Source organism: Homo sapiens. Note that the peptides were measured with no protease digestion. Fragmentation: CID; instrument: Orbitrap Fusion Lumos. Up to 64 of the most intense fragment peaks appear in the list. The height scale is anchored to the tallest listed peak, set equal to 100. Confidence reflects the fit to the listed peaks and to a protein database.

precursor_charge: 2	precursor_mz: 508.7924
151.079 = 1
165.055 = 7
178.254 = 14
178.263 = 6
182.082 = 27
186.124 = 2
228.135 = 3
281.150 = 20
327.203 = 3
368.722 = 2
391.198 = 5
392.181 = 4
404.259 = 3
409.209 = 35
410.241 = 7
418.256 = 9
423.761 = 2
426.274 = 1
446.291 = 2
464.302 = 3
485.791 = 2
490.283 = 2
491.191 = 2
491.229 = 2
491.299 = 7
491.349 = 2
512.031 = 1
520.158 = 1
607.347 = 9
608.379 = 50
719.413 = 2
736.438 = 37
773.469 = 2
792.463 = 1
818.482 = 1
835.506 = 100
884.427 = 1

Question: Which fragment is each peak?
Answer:
mz,ion
835.506,b8
608.379,b6
736.438,b7
409.209,y3
182.082,y1
281.150,y2
418.256,b8²⁺
607.347,y5
491.299,b5-H2O
410.241,b4
391.198,y3-H2O
392.181,y3-NH3
327.203,int VVQ
228.135,int VQ
186.124,int GK
368.722,b7²⁺
719.413,b7-NH3
792.463,y7
426.274,int VVQV
818.482,b8-NH3

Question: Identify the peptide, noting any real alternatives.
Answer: [Gln->pyro-Glu]-QIGKVVQVY
Estimated confidence: high
Also possible: none in contention

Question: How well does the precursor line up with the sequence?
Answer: The error is 0.0 ppm relative to the theoretical m/z of 508.7924.

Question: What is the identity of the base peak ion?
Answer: That peak, m/z 835.506, is b8: the first 8 residues (QIGKVVQV), charge 1+.

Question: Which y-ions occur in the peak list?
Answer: y1, y2, y3, y5 and y7.